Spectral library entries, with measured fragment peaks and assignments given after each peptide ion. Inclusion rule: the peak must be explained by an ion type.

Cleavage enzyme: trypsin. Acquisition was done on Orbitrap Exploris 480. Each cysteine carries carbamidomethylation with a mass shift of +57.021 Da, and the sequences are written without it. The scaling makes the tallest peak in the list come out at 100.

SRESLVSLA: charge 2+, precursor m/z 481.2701
169.097[1] "VS-H2O internal";
173.128[19] "SL-CO internal";
187.108[1] "VS internal";
201.123[14] "SL internal";
203.139[13] "y2";
227.114[1] "b2-NH3";
290.171[1] "y3";
371.197[1] "b7-H2O²⁺";
460.215[6] "b4";
545.303[15] "a5";
555.288[1] "b5-H2O";
573.299[40] "b5";
644.372[30] "a6";
672.367[42] "b6";
731.403[29] "a7";
741.388[100] "b7-H2O";
759.398[94] "b7";
844.488[12] "a8";
872.483[7] "b8"
Conf.: 99%

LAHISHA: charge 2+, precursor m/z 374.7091
110.071[49] "imm. H";
157.134[14] "a2";
173.129[3] "IS-CO internal";
185.129[4] "b2";
197.104[3] "SH-CO internal";
201.124[4] "IS internal";
209.103[15] "y2-H2O";
223.156[8] "HI-CO internal";
225.098[9] "SH internal";
227.114[18] "y2";
251.151[8] "HI internal";
296.135[3] "y3-H2O";
314.146[30] "y3";
320.172[5] "HIS-H2O internal";
322.187[15] "b3";
338.182[11] "HIS internal";
409.217[6] "y4-H2O";
427.230[27] "y4";
475.242[23] "HISH internal";
546.281[13] "y5-H2O";
564.288[100] "y5";
635.326[40] "y6"
Conf.: 98%

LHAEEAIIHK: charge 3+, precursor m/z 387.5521
110.071[57] "imm. H";
129.102[100] "y1-H2O";
130.086[45] "y1-NH3";
147.113[75] "y1";
223.156[9] "a2";
251.151[47] "b2";
266.162[21] "y2-H2O";
284.172[42] "y2";
322.187[11] "b3";
397.255[24] "y3";
451.230[15] "b4";
510.339[16] "y4";
580.271[18] "b5";
651.310[23] "b6"
Conf.: 99%

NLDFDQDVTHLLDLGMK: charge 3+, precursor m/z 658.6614
110.071[9] "imm. H";
120.081[100] "imm. F";
129.102[24] "y1-H2O";
130.086[11] "y1-NH3";
147.113[22] "y1";
200.139[86] "a2";
211.108[9] "b2-NH3";
228.135[27] "b2";
335.174[11] "y3";
359.120[11] "DQD internal";
448.259[36] "y4";
563.287[12] "y5";
676.369[18] "y6";
706.343[9] "b12²⁺";
789.454[23] "y7";
926.513[35] "y8";
1027.562[49] "y9";
1126.629[17] "y10";
1241.656[25] "y11";
1352.676[34] "y12-NH3";
1484.735[29] "y13";
1631.810[31] "y14";
1746.835[54] "y15"
Conf.: 99%